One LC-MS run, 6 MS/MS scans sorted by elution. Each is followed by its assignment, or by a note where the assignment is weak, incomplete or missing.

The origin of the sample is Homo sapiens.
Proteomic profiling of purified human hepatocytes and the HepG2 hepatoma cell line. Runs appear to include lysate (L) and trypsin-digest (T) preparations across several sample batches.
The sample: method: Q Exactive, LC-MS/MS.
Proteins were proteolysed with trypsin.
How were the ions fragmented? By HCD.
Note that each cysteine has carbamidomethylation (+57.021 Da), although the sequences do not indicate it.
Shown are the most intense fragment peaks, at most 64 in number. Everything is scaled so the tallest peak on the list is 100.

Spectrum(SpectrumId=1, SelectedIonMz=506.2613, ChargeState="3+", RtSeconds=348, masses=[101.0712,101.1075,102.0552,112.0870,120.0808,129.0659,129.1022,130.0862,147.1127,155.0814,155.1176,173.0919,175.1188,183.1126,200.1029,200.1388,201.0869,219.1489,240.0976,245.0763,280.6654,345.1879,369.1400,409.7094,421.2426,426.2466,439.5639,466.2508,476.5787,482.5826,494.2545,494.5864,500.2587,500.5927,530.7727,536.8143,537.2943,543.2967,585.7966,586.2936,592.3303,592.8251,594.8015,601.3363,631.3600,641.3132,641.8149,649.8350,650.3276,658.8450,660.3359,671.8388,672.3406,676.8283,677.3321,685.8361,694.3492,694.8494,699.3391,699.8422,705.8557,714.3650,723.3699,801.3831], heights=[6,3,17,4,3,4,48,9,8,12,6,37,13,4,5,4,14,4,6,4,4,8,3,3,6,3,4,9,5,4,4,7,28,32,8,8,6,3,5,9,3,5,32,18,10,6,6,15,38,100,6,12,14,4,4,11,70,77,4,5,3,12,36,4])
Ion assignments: no assignments
Peptide candidates: unidentified
Precursor neutral mass: 1515.762 Da

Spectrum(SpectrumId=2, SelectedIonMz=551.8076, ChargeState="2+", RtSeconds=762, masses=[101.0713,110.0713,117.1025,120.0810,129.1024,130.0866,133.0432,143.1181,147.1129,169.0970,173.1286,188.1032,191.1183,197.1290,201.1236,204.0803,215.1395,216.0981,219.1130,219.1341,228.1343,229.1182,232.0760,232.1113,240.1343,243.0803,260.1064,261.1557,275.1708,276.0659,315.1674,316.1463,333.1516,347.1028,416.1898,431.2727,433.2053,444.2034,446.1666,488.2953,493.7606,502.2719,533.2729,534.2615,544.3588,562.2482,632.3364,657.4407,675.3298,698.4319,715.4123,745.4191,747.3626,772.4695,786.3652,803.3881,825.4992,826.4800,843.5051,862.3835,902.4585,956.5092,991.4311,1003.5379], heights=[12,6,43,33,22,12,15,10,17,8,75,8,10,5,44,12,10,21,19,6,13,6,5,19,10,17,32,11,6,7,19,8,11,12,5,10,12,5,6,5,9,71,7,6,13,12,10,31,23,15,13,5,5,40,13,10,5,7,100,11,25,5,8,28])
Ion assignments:
| m/z | ion |
|---|---|
| 147.1129 | y1 |
| 275.1708 | y3 |
| 431.2727 | y4 |
| 544.3588 | y5 |
| 657.4407 | y6 |
| 772.4695 | y7 |
| 843.5051 | y8 |
| 1003.5379 | y9 |
| 502.2719 | y9++ |
| 260.1064 | b2 |
| 446.1666 | b4 |
| 129.1024 | y1-H2O |
| 130.0866 | y1-NH3 |
| 201.1236 | y2-NH3 |
| 825.4992 | y8-H2O |
| 826.4800 | y8-NH3 |
| 493.7606 | y9-NH3++ |
| 232.1113 | a2 |
| 204.0803 | CA-CO internal |
| 229.1182 | DL internal |
| 232.0760 | CA internal |
| 347.1028 | CAD internal |
| 133.0432 | imm(C(cam)) |
Peptide candidates: {"VCADLIRGAK": "99%"}
Elemental formula: C46H83N15O14S
From protein: Small ribosomal subunit protein uS10 (RPS20, P60866)
Precursor neutral mass: 1101.601 Da
Stretches of unproven order: G8-A9

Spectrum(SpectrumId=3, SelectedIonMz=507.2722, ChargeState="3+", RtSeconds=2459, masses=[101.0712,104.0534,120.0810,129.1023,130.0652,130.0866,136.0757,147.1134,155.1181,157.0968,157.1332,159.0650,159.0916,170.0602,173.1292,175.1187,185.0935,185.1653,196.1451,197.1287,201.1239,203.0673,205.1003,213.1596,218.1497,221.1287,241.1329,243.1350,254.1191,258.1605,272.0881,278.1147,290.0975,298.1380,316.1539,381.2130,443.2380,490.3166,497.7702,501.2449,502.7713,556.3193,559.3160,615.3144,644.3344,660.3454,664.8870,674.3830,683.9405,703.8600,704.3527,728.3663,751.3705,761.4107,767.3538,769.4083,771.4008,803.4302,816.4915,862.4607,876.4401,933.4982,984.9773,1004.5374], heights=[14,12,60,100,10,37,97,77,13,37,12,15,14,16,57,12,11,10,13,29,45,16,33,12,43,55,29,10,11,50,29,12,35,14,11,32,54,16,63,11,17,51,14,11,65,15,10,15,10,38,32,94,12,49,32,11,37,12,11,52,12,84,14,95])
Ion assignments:
| m/z | ion |
|---|---|
| 147.1134 | y1 |
| 674.3830 | y5 |
| 761.4107 | y6 |
| 381.2130 | y6++ |
| 862.4607 | y7 |
| 933.4982 | y8 |
| 1004.5374 | y9 |
| 502.7713 | y9++ |
| 559.3160 | y10++ |
| 660.3454 | y12++ |
| 703.8600 | y13++ |
| 201.1239 | b2 |
| 316.1539 | b3 |
| 129.1023 | y1-H2O |
| 130.0866 | y1-NH3 |
| 298.1380 | b3-H2O |
| 173.1292 | a2 |
| 272.0881 | SDS-H2O internal |
| 290.0975 | SDS internal |
Peptide candidates: {"LSDSIAATSELERK": "99%"}
Elemental formula: C63H110N18O25
From protein: Thyroid receptor-interacting protein 11 (TRIP11, Q15643)
Precursor neutral mass: 1518.795 Da
Stretches of unproven order: E10-R13

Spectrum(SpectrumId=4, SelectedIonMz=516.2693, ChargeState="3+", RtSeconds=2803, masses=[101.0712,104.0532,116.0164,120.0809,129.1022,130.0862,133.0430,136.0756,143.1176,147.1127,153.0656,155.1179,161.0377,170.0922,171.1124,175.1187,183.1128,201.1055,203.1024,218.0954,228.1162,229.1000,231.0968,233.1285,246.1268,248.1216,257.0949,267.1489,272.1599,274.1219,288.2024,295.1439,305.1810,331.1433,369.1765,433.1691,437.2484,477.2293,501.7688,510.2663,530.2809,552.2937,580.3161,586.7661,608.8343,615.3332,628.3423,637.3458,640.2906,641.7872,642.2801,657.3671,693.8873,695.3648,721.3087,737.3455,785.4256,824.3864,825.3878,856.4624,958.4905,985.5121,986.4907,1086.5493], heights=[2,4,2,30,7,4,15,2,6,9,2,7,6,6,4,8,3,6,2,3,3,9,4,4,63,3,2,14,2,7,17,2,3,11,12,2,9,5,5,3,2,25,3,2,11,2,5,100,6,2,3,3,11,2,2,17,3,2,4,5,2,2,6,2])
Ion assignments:
| m/z | ion |
|---|---|
| 175.1187 | y1 |
| 288.2024 | y2 |
| 437.2484 | y7++ |
| 501.7688 | y8++ |
| 552.2937 | y9++ |
| 608.8343 | y10++ |
| 637.3458 | y11++ |
| 693.8873 | y12++ |
| 274.1219 | b2 |
| 331.1433 | b3 |
| 657.3671 | y5-NH3 |
| 785.4256 | y6-NH3 |
| 856.4624 | y7-NH3 |
| 985.5121 | y8-NH3 |
| 1086.5493 | y9-NH3 |
| 628.3423 | y11-H2O++ |
| 133.0430 | a1 |
| 246.1268 | a2 |
| 510.2663 | precursor-H2O+++ |
| 143.1176 | LG-CO internal |
| 171.1124 | LG internal |
| 203.1024 | TE-CO internal |
| 231.0968 | TE internal |
| 272.1599 | GLT internal |
| 101.0712 | imm(Q) |
Peptide candidates: {"CLGLTEAQTRELR": "99%"}
Elemental formula: C63H111N21O22S
From protein: Carbamoyl-phosphate synthase [ammonia], mitochondrial (CPS1, P31327)
Precursor neutral mass: 1545.786 Da
Stretches of unproven order: A7-E11

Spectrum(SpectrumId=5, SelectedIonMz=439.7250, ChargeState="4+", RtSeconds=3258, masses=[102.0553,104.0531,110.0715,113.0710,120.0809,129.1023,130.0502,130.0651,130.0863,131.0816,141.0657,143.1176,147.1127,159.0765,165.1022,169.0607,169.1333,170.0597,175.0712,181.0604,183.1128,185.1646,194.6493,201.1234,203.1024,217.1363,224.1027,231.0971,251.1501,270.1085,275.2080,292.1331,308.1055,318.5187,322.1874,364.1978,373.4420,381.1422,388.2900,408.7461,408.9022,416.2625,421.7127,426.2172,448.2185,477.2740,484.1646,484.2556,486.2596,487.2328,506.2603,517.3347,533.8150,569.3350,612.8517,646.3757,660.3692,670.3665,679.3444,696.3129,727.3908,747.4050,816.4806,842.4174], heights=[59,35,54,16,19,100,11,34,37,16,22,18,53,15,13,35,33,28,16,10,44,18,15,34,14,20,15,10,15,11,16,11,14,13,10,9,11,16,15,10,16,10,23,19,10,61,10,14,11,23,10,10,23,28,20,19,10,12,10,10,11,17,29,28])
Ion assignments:
| m/z | ion |
|---|---|
| 147.1127 | y1 |
| 275.2080 | y2 |
| 388.2900 | y3 |
| 194.6493 | y3++ |
| 517.3347 | y4 |
| 646.3757 | y5 |
| 816.4806 | y7 |
| 408.7461 | y7++ |
| 477.2740 | y8++ |
| 318.5187 | y8+++ |
| 533.8150 | y9++ |
| 569.3350 | y10++ |
| 612.8517 | y11++ |
| 408.9022 | y11+++ |
| 670.3665 | y12++ |
| 129.1023 | y1-H2O |
| 130.0863 | y1-NH3 |
| 169.0607 | b2-H2O |
| 270.1085 | b3-H2O |
| 102.0553 | a1 |
| 159.0765 | a2 |
| 322.1874 | ALH internal |
| 110.0715 | imm(H) |
Peptide candidates: {"EGTEDSALHGIEELKK": "99%"}
Elemental formula: C74H122N20O29
From protein: Glucokinase regulatory protein (GCKR, Q14397)
Precursor neutral mass: 1754.871 Da
Stretches of unproven order: E1-E4, G10-I11

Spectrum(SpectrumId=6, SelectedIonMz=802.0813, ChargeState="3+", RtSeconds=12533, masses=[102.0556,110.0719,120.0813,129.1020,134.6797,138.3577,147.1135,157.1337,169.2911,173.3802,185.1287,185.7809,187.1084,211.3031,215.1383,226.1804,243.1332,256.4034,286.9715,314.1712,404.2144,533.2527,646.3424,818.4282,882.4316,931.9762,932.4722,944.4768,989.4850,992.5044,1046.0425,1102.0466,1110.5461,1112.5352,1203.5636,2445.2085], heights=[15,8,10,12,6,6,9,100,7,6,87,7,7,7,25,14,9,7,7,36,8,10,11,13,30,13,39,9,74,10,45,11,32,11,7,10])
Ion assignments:
| m/z | ion |
|---|---|
| 147.1135 | y1 |
| 404.2144 | y3 |
| 533.2527 | y4 |
| 646.3424 | y5 |
| 882.4316 | y14++ |
| 931.9762 | y15++ |
| 989.4850 | y16++ |
| 1046.0425 | y17++ |
| 1110.5461 | y18++ |
| 185.1287 | b2 |
| 314.1712 | b3 |
| 129.1020 | y1-H2O |
| 1102.0466 | y18-NH3++ |
| 992.5044 | b17-NH3++ |
| 157.1337 | a2 |
| 187.1084 | VS internal |
| 215.1383 | LE-CO internal |
| 243.1332 | LE internal |
| 102.0556 | imm(E) |
| 120.0813 | imm(F) |
Peptide candidates: {"ALEIDVEEQVSRFIELEQEK": "90%"}
Elemental formula: C105H170N26O38
From protein: A-kinase anchor protein 9 (AKAP9, Q99996)
Precursor neutral mass: 2403.222 Da
Stretches of unproven order: A1-L2, E7-E15, Q18-E19